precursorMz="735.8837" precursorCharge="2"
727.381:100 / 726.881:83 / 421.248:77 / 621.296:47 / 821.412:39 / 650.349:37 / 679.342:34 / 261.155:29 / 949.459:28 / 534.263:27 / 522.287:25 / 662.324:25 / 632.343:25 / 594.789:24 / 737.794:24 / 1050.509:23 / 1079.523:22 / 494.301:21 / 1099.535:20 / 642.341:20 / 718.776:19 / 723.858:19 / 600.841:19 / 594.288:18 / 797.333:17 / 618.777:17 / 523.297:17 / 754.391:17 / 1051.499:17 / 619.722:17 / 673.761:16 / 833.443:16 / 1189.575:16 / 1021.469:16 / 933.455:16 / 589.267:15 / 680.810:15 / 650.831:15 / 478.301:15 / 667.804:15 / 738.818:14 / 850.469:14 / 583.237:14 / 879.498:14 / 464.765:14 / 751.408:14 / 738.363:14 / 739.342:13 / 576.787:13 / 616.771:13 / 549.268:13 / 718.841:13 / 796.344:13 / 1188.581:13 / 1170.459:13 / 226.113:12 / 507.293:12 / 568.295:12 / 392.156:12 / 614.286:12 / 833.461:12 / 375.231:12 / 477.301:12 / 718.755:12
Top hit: LGLHTQTVSC[Carbamidomethyl]LNK
Estimated probability: 99%
Chemical formula: C62H107N19O20S | Calculated monoisotopic mass: 1469.7660 Da | Precursor mass error: -9.0 ppm | Bond coverage: 11 of 12 | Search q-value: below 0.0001 | Specificity: one end was not made by the enzyme
Peak labels: 261.155: y2; 421.248: b4; 534.263: y4; 549.268: b10++; 594.288: y10++; 594.789: y10++ 13C; 621.296: y5; 632.343: b6-H2O; 650.349: b6; 650.831: y11++; 679.342: y12++; 726.881: precursor-H2O++; 727.381: precursor-NH3++; 751.408: b7; 821.412: y7; 833.443: b8-NH3; 850.469: b8; 949.459: y8; 1050.509: y9; 1079.523: b10-H2O

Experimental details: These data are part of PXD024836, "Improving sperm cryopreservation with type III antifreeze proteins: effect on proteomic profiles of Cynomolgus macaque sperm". Experimental condition: organism: Macaca fascicularis; material: sperm. The protease used was trypsin. Note that the instrument was timsTOF Pro.